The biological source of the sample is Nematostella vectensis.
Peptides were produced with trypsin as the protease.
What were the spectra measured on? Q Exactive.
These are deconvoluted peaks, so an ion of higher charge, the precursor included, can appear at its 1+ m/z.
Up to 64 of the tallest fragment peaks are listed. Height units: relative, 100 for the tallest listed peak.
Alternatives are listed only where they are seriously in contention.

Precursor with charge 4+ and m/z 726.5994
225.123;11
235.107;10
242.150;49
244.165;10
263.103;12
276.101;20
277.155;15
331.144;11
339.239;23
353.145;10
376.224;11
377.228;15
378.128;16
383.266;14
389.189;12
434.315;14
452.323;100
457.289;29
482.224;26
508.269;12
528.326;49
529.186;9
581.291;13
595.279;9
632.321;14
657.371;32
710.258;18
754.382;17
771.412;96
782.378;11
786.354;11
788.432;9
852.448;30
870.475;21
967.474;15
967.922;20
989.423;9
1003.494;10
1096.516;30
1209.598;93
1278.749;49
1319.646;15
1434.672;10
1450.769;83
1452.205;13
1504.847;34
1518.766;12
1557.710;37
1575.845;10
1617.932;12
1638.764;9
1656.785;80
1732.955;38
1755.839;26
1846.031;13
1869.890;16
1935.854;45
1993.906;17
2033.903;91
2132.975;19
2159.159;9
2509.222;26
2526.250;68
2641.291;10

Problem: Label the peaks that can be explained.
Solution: 244.165 -> y2 +PK, 457.289 -> y4 +GR, 528.326 -> y5 +A, 657.371 -> y6 +E, 771.412 -> y7 +N, 870.475 -> y8 +V, 1518.766 -> y13, 2526.250 -> y22, 632.321 -> y22(4+), 2641.291 -> y23 +D, 263.103 -> b2 +FD, 378.128 -> b3 +D, 989.423 -> b9, 786.354 -> b13(2+), 967.922 -> b16(2+) +SFE, 2033.903 -> b17 +V, 2132.975 -> b18 +V, 754.382 -> y7-NH3, 2509.222 -> y22-NH3, 235.107 -> a2

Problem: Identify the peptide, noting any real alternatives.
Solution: FDDPGVKDDMKHWSFEVVNEAGRPK (prob. 99%)